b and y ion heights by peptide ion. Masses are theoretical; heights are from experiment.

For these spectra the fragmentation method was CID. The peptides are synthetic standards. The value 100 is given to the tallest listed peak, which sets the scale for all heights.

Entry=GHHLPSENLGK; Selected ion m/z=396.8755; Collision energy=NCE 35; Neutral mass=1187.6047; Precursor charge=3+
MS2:
(147.113 2.1) y1
(159.113 0.1) y3 2+
(166.577 0.2) b3 2+
(195.088 4.4) b2
(204.134 4.5) y2
(216.134 0.5) y4 2+
(223.119 5.2) b4 2+
(271.645 10.2) b5 2+
(280.656 0.9) y5 2+
(315.161 12.8) b6 2+
(317.218 4.0) y3
(324.172 0.2) y6 2+
(332.147 23.6) b3
(372.698 100.0) y7 2+
(379.683 35.6) b7 2+
(429.240 11.8) y8 2+
(431.261 11.5) y4
(436.704 4.8) b8 2+
(445.231 32.8) b4
(493.246 6.4) b9 2+
(497.769 4.3) y9 2+
(521.757 9.1) b10 2+
(542.283 2.0) b5
(560.304 10.9) y5
(566.299 0.4) y10 2+
(629.315 4.0) b6
(647.336 17.6) y6
(744.389 13.1) y7
(758.358 0.4) b7
(857.473 0.2) y8
(872.401 0.5) b8

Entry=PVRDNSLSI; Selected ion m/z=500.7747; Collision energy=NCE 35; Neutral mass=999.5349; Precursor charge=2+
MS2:
(197.128 3.7) b2
(219.134 49.2) y2
(291.653 1.4) b5 2+
(332.218 2.8) y3
(335.169 5.2) b6 2+
(353.230 6.7) b3
(391.711 15.9) b7 2+
(402.714 0.6) y7 2+
(419.250 3.0) y4
(435.227 62.2) b8 2+
(452.248 0.5) y8 2+
(468.257 15.6) b4
(533.293 2.1) y5
(582.299 4.2) b5
(648.320 1.2) y6
(669.331 13.2) b6
(782.416 100.0) b7
(804.421 9.8) y7
(869.448 19.0) b8
(903.489 1.1) y8

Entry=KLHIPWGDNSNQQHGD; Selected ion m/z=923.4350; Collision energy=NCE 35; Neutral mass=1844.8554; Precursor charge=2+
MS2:
(328.125 13.3) y3
(379.245 12.1) b3
(450.184 0.7) y8 2+
(456.184 5.0) y4
(474.259 25.9) b8 2+
(492.329 100.0) b4
(531.280 0.7) b9 2+
(536.208 0.4) y10 2+
(584.242 3.3) y5
(589.382 3.0) b5
(629.248 0.5) y11 2+
(677.774 9.0) y12 2+
(698.285 6.6) y6
(734.316 6.6) y13 2+
(759.876 6.3) b13 2+
(775.461 16.6) b6
(785.317 10.5) y7
(802.845 50.7) y14 2+
(828.406 77.3) b14 2+
(832.483 6.0) b7
(856.916 45.3) b15 2+
(859.388 34.5) y15 2+
(899.360 61.1) y8

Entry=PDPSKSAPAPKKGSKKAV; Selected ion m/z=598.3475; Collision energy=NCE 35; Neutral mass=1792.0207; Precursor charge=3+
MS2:
(189.123 0.3) y2
(213.087 5.8) b2
(295.187 0.2) y6 2+
(310.140 0.3) b3
(317.218 2.6) y3
(359.235 1.7) y7 2+
(397.172 0.7) b4
(423.282 0.1) y8 2+
(426.217 0.4) b9 2+
(445.313 0.5) y4
(471.808 8.5) y9 2+
(474.743 0.5) b10 2+
(507.327 0.5) y10 2+
(525.267 2.2) b5
(532.345 0.7) y5
(538.790 1.6) b11 2+
(555.853 3.9) y11 2+
(589.367 5.0) y6
(591.372 2.5) y12 2+
(602.838 0.1) b12 2+
(612.299 0.3) b6
(631.349 0.3) b13 2+
(634.888 18.1) y13 2+
(683.336 1.5) b7
(698.935 10.4) y14 2+
(717.462 3.6) y7
(738.912 5.5) b15 2+
(742.451 9.0) y15 2+
(780.389 0.4) b8
(790.978 100.0) y16 2+
(802.960 4.8) b16 2+
(838.478 0.5) b17 2+
(845.557 0.7) y8
(848.491 2.8) y17 2+
(851.426 3.6) b9
(942.609 1.3) y9
(948.479 0.1) b10
(1013.647 0.2) y10
(1076.573 0.6) b11
(1110.699 1.7) y11
(1181.736 0.5) y12
(1204.668 0.1) b12
(1268.769 0.3) y13